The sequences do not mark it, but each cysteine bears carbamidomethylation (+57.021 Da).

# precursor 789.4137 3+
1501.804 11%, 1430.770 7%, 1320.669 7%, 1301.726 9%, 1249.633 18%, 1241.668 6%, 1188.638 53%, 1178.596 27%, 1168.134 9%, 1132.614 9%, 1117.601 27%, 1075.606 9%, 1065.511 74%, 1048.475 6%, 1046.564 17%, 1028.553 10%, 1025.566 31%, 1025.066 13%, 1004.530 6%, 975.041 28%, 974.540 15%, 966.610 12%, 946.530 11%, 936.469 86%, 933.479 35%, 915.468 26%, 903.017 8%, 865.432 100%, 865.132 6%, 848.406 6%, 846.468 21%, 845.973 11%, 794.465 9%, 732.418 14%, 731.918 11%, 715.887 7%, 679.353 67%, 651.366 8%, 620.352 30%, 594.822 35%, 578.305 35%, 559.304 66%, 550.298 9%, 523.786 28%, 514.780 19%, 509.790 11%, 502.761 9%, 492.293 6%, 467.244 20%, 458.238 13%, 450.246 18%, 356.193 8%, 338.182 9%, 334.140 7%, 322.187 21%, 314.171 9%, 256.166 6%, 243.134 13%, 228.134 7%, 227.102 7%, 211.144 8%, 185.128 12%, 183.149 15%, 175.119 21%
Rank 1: ALAVHGAPESLAALEAWTQQFR (99%)
Modified residues: none
Molecular formula: C107H164N30O31
Theoretical neutral mass: 2365.2179 Da
Error: +0.6 ppm
From protein: Mannose-6-phosphate isomerase (H16_B1152, Q0K231)
Species: Cupriavidus necator
Measured neutral mass: 2365.219 Da
Order not fixed by the main ion series: A1-L2, V4-H5, G6-A7, P8-S10
Ion assignments:
175.119 → y1
185.128 → b2
227.102 → int. PE
243.134 → int. LE
256.166 → b3
314.171 → int. ALE
322.187 → y2
450.246 → y3
458.238 → b10-H2O^2+
467.244 → b10^2+
492.293 → b5
514.780 → b11-H2O^2+
523.786 → b11^2+
550.298 → b12-H2O^2+
559.304 → b12^2+
578.305 → y4
594.822 → b13^2+
620.352 → b7
651.366 → b14^2+
679.353 → y5
715.887 → b15^2+
848.406 → y6-NH3
865.432 → y6
915.468 → b10-H2O
933.479 → b10
936.469 → y7
1028.553 → b11-H2O
1046.564 → b11
1065.511 → y8
1117.601 → b12
1178.596 → y9
1188.638 → b13
1249.633 → y10
1301.726 → b14
1320.669 → y11
1430.770 → b15
1501.804 → b16

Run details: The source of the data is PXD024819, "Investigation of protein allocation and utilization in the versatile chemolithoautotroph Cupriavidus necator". Derived from Cupriavidus necator H16. Bead-beating lysis in urea/TEAB, DTT reduction, chloroacetamide alkylation, Lys-C and trypsin digestion, SPE cleanup; nanoLC C18 (50 cm) 90 min gradient on Q Exactive HF, data-dependent top-8 acquisition, label-free. Sample conditions: strain: H16 (DSM 428); genome: GCA_000009285.2; material: whole cells; setting: chemostat steady state; medium: minimal medium, ammonium limitation (fructose carbon source); dilution rate: 0.25 per hour. Digestion protease: trypsin. Instrument and fragmentation method: Q Exactive HF, HCD.